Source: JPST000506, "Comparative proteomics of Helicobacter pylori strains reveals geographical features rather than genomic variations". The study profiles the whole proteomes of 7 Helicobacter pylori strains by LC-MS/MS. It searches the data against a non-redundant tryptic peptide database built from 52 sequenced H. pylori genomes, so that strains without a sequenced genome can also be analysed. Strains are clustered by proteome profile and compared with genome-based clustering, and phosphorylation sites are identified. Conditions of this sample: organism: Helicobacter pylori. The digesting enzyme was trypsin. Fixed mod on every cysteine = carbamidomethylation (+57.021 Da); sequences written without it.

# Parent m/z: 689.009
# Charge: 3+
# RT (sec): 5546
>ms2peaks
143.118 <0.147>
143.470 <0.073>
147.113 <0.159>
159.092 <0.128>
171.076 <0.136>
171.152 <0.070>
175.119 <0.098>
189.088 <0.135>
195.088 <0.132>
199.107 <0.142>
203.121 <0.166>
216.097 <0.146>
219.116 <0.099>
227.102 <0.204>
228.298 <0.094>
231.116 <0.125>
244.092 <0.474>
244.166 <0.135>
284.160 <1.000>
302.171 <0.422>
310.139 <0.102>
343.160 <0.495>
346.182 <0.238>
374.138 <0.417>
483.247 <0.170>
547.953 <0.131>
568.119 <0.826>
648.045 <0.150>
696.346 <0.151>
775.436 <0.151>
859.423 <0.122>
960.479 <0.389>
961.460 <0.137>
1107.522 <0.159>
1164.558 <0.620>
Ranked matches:
1. STILPEM[Oxidation]IGFTYNVHNGR (confidence 99%)
Modified residues: oxidation on M7; Elemental formula: C91H141N25O28S; Monoisotopic mass: 2064.0099 Da; Explained intensity: 53%; Bonds covered: 10 of 17; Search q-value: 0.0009; Protein: Small ribosomal subunit protein uS19 (rpsS, P56026); Residues: 38-55; Species: Helicobacter pylori
Assignments:
171.076	b2-18
175.119	y1
189.088	b2
199.107	int(PE-28)
227.102	int(PE)
284.160	b3-18
302.171	b3
346.182	y3
374.138	int(PEM[Oxidation])
483.247	y4
696.346	y6
859.423	y7
960.479	y8
1107.522	y9
1164.558	y10